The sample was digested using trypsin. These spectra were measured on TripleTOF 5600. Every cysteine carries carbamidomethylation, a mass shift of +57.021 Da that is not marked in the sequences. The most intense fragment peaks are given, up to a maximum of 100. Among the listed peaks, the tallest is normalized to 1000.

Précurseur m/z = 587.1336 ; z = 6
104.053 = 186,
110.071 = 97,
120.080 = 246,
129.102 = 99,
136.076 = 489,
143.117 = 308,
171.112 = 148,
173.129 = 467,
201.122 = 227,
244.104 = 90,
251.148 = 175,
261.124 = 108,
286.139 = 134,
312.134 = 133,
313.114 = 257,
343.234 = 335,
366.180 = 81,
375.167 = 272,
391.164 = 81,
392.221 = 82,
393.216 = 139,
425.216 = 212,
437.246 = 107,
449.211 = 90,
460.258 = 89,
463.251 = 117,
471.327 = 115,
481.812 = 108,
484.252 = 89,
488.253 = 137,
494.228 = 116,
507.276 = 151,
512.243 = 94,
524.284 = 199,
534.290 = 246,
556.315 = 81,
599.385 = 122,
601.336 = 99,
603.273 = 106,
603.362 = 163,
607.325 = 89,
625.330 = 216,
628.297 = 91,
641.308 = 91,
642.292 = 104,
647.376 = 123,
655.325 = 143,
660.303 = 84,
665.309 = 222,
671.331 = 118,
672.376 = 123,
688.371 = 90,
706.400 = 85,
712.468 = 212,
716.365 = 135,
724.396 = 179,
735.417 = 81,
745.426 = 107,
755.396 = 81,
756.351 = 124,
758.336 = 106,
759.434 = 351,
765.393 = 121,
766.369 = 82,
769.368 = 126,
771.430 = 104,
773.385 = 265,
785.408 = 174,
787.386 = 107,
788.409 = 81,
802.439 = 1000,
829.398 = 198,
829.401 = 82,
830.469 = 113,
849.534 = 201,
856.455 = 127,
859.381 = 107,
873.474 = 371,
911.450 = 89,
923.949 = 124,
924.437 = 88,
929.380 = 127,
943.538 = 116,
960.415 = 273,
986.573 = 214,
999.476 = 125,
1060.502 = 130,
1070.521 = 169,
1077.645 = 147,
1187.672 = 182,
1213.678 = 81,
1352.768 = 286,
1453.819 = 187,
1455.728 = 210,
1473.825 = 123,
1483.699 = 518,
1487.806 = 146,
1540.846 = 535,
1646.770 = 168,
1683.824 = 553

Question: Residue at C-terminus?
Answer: That is lysine (K).

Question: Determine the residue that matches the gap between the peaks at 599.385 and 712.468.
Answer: They sit 113.083 apart, and that matches leucine or isoleucine (L/I) (residue mass 113.084).

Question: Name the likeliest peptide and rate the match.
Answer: SLSSHLVTTDKDGNIDYMSTFQDLHIQKPVK - almost certain, 99%

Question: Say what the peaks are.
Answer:
m/z 343.234: y3
m/z 471.327: y4
m/z 599.385: y5
m/z 712.468: y6
m/z 849.534: y7
m/z 481.812: y8²⁺
m/z 1077.645: y9
m/z 603.362: y10²⁺
m/z 1352.768: y11
m/z 1453.819: y12
m/z 1540.846: y13
m/z 688.371: y17³⁺
m/z 201.122: b2
m/z 512.243: b5
m/z 625.330: b6
m/z 724.396: b7
m/z 671.331: b13²⁺
m/z 1455.728: b14
m/z 1683.824: b16
m/z 923.949: b17²⁺
m/z 129.102: y1-H2O
m/z 1187.672: y10-H2O
m/z 494.228: b5-H2O
m/z 607.325: b6-H2O
m/z 706.400: b7-H2O
m/z 173.129: a2
m/z 484.252: a5
m/z 366.180: int(DLH)
m/z 391.164: int(FQD)
m/z 425.216: int(LSSH)
m/z 104.053: imm. M
m/z 110.071: imm. H
m/z 120.080: imm. F
m/z 136.076: imm. Y

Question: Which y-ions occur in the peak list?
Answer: y3, y4, y5, y6, y7, y8, y9, y10, y11, y12, y13 and y17.

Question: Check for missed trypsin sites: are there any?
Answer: Uncut after K11; total 1.